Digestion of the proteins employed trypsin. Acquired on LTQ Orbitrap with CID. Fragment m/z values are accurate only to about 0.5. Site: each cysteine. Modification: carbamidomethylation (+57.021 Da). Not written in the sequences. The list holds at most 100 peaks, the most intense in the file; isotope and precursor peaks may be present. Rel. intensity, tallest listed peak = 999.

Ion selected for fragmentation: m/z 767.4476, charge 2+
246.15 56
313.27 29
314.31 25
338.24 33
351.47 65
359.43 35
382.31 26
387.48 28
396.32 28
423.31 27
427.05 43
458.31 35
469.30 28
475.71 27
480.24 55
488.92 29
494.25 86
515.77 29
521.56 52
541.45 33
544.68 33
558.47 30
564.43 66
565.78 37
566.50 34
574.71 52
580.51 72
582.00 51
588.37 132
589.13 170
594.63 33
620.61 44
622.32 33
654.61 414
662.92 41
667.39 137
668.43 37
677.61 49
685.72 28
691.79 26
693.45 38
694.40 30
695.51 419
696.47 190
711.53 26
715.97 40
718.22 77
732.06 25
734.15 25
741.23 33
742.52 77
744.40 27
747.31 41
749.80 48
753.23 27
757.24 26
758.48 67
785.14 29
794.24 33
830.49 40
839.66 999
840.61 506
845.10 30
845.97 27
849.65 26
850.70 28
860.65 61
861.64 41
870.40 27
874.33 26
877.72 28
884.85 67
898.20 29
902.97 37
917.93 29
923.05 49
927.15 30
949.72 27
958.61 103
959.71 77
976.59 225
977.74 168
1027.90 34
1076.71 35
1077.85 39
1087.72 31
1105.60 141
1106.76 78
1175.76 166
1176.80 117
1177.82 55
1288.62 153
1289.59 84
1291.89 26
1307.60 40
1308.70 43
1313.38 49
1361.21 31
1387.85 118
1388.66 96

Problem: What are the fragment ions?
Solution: 246.15 (y2+), 359.43 (y3+), 458.31 (y4+), 742.52 (y7+), 839.66 (y8+), 976.59 (y9+), 1105.60 (y10+), 589.13 (y11++), 654.61 (y12++), 558.47 (b5+), 695.51 (b6+), 849.65 (b8+), 1076.71 (b10+), 1175.76 (b11+), 588.37 (b11++), 1288.62 (b12+), 1387.85 (b13+), 958.61 (y9-H2O+), 1087.72 (y10-H2O+), 667.39 (a6+ or y6-H2O+), 696.47 (b6+ isotope), 840.61 (y8+ isotope), 977.74 (y9+ isotope), 1106.76 (y10+ isotope), 1289.59 (b12+ isotope), 1388.66 (b13+ isotope)

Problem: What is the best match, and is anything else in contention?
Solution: {"LLMAEHPGLNVIVK": 0.99}

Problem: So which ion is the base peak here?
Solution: The signal at m/z 839.66 corresponds to y8+, namely the last 8 residues (PGLNVIVK), charge 1+.

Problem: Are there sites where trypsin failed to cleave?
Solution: None were missed.

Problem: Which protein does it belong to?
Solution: Substrate-binding domain-containing protein (GFL91_11610, A0A8I2GP99, Rhizobium leguminosarum), residues 53 to 66 (not unique: other genes encoding it, 1).

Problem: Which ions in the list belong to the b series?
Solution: b5, b6, b8, b10, b11, b12 and b13.